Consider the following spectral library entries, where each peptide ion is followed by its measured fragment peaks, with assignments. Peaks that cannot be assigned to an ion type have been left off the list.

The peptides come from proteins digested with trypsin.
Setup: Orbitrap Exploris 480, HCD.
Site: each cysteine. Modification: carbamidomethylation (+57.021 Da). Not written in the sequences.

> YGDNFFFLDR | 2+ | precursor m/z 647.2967
[120.080, 38] [immonium F];
[136.075, 100] [immonium Y];
[175.118, 36] [y1];
[193.094, 11] [a2];
[290.144, 13] [y2];
[550.294, 24] [y4];
[697.353, 63] [y5];
[844.438, 34] [y6];
[958.475, 15] [y7];
[1130.530, 29] [y9]
Certainty: 99%